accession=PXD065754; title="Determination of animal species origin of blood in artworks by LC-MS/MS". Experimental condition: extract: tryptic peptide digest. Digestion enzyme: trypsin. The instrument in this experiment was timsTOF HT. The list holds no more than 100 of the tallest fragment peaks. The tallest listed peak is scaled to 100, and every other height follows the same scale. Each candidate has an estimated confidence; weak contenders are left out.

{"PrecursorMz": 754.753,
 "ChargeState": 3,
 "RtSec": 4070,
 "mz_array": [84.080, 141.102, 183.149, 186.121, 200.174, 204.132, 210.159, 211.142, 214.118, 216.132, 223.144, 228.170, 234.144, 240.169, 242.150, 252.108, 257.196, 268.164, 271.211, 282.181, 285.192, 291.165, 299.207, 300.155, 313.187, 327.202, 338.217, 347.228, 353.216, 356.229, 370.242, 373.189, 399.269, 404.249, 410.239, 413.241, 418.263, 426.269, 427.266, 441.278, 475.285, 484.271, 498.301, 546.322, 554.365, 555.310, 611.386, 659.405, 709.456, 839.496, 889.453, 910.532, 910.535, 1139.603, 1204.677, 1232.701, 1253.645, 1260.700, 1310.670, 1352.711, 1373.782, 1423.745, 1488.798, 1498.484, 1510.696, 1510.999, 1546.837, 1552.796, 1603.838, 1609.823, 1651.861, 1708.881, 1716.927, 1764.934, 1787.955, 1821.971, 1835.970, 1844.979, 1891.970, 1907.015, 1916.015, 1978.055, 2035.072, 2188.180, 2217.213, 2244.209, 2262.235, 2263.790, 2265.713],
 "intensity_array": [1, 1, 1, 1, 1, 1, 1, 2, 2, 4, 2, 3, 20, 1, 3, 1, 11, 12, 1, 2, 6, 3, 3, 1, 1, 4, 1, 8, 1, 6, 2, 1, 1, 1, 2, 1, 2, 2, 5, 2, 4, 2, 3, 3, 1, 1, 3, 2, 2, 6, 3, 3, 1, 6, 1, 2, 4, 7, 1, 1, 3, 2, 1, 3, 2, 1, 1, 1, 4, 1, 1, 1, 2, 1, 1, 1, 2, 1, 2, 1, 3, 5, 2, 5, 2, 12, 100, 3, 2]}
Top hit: [Carbamidomethyl]-KVAAALVEAVNHIDDIAGALSK - 0.80 / K[Carbamidomethyl]VAAALVEAVNHIDDIAGALSK - 0.10
The doubt is over which residue is modified.
Observed mass: 2261.237 Da
Ion assignments (best match):
ion	m/z
y2	234.144
y3	347.228
y4	418.263
y5	475.285
y6	546.322
y7	659.405
y9	889.453
y11	1139.603
y12	1253.645
y13	1352.711
y14	1423.745
y15	1552.796
y16	1651.861
y17	1764.934
y18	1835.970
y19	1907.015
y20	1978.055
b1	186.121
b2	285.192
b3	356.229
b4	427.266
b5	498.301
b6	611.386
b8	839.496
b9	910.535
b12	1260.700
b13	1373.782
b14	1488.798
b15	1603.838
b16	1716.927
b17	1787.955
b18	1844.979
b19	1916.015
y2-H2O	216.132
b2-NH3	268.164
b3-H2O	338.217
b4-NH3	410.239
a2	257.196
a4	399.269
a12	1232.701
prec	2262.235
internal VN	214.118
internal VAA	242.150
internal NH	252.108
internal VEA	300.155
internal VAAA	313.187
internal AAAL	327.202
imm K-NH3	84.080